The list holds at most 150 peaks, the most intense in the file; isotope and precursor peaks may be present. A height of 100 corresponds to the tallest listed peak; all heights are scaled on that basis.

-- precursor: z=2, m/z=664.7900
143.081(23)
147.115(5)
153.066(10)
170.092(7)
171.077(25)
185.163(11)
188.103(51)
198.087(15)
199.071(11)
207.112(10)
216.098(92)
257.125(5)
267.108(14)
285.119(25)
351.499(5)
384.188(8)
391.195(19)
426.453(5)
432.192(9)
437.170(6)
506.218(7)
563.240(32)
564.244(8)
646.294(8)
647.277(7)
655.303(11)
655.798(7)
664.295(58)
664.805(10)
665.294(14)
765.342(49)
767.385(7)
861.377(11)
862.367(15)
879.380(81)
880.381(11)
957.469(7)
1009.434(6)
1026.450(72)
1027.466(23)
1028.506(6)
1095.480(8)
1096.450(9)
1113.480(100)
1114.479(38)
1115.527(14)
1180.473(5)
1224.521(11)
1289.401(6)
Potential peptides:
#1 NTSFNTTGDRDT (confident)
Modifications: none
Theoretical neutral mass: 1327.5640 Da
Precursor mass error: +1.1 ppm
Share of listed intensity explained: 68%
Organism: Ramazzottius varieornatus
Neutral mass: 1327.565 Da
Cleavage: one end was not made by the enzyme
Order not fixed by the main ion series: N1-T2, R10-T12
Assignments:
mz,ion
391.20,y3+
506.22,y4+
563.24,y5+
765.34,y7+
879.38,y8+
1026.45,y9+
1113.48,y10+
216.10,b2+
861.38,y8-H2O+
862.37,y8-NH3+
1009.43,y9-NH3+
1095.48,y10-H2O+
1096.45,y10-NH3+
198.09,b2-H2O+
199.07,b2-NH3+
285.12,b3-H2O+
432.19,b4-H2O+
647.28,b6-H2O+
188.10,a2+
564.24,y5+ iso1
880.38,y8+ iso1
1114.48,y10+ iso1

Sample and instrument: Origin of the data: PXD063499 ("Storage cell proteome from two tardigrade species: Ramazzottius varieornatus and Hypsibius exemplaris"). The study covers Ramazzottius varieornatus and Hypsibius exemplaris. Experimental condition: material: storage cells; treatment: starved 48 h. enzyme=trypsin. Instrument: Orbitrap Exploris 480 (fragmentation by HCD).